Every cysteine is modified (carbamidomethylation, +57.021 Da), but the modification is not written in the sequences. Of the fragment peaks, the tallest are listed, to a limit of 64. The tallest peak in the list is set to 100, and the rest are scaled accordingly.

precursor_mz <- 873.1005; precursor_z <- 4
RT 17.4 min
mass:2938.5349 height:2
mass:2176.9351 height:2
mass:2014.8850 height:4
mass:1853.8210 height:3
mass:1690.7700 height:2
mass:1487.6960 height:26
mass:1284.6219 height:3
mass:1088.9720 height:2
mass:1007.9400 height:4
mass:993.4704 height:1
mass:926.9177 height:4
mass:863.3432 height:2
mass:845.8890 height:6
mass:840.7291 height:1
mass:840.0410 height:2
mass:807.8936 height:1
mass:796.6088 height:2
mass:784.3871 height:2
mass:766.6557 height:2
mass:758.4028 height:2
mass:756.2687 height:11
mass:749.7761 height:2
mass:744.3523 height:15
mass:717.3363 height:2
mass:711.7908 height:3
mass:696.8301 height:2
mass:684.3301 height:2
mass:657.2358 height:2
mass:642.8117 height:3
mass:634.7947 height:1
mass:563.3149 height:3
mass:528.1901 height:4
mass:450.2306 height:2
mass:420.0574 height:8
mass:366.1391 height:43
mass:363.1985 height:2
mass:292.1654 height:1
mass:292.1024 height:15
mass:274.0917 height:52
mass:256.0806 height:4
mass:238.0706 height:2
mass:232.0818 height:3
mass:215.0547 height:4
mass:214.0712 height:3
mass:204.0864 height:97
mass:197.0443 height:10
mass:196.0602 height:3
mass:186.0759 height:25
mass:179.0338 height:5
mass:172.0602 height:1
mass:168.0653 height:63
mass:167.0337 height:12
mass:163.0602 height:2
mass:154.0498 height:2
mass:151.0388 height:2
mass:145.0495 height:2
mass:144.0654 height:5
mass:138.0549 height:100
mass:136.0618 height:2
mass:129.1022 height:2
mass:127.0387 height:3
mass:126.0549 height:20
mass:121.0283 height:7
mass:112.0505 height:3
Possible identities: {"YKN(HexNAc4Hex5NeuAc2)NSDISSTR": "90%"}
Mods: an N-glycan of composition HexNAc4Hex5NeuAc2 on N3; Molecular formula: C136H221N23O82; Precursor error: -2.9 ppm; Cleavages seen: 4 of 10; From protein: Immunoglobulin heavy constant mu (IGHM, P01871)
Assigned peaks: 363.1985 [y3], 450.2306 [y4], 563.3149 [y5], 292.1654 [b2], 138.0549 [ox HexNAc fragment], 144.0654 [ox HexNAc fragment], 168.0653 [ox HexNAc-2H2O], 186.0759 [ox HexNAc-H2O], 204.0864 [ox HexNAc], 274.0917 [ox NeuAc-H2O], 292.1024 [ox NeuAc], 366.1391 [ox HexHexNAc], 528.1901 [ox Hex2HexNAc], 642.8117 [Y0^2+], 657.2358 [ox HexHexNAcNeuAc], 744.3523 [Y1^2+], 845.8890 [Y2^2+], 926.9177 [Y3^2+], 1007.9400 [Y4^2+], 1088.9720 [Y5^2+], 1284.6219 [Y0], 1487.6960 [Y1], 1690.7700 [Y2], 2014.8850 [Y4], 2176.9351 [Y5]

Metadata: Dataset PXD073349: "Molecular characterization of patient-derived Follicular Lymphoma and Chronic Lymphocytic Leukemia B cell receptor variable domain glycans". Organism(s): Homo sapiens. Sample details: material: B cell receptor immunoglobulin (gel band); isotype: IgM. Proteins were digested with trypsin. Mass spectrometer: Orbitrap Exploris 480.